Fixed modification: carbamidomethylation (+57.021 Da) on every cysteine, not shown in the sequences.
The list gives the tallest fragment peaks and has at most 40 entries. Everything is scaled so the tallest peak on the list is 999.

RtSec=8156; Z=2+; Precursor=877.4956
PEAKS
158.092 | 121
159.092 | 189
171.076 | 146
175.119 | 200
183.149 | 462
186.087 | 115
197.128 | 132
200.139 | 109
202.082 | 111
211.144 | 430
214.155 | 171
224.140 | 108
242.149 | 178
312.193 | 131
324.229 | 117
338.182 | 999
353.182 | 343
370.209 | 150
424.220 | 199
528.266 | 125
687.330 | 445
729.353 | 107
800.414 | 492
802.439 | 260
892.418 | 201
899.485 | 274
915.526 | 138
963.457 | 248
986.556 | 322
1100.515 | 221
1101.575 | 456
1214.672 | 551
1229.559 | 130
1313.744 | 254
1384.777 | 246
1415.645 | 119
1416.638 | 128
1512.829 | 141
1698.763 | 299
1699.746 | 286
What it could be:
- QLQAVLDALSIEQLGR	99%
Matched intensity: 39% | Source protein: Triosephosphate isomerase (cbbJ2, Q1LPW5) | Position in protein: 143-158 | Organism: Cupriavidus metallidurans | Residues whose order the peaks leave open: Q1-L2, S10-G15
Peak identities:
- y1-NH3, 158.092
- y1, 175.119
- a2, 214.155
- b2-H2O, 224.140
- b2, 242.149
- b3-NH3, 353.182
- b3, 370.209
- b4-NH3, 424.220
- y7, 802.439
- y8, 915.526
- y9, 986.556
- y10, 1101.575
- y11, 1214.672
- y12, 1313.744
- y13, 1384.777
- y14, 1512.829

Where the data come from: The specimen is from Cupriavidus metallidurans CH34. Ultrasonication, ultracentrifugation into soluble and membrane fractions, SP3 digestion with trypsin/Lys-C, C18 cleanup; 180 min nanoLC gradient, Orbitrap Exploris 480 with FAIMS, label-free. Sample conditions: medium: Tris-buffered mineral salt medium with sodium gluconate. The digestion used trypsin. Instrument = Orbitrap Exploris 480; fragmentation = HCD.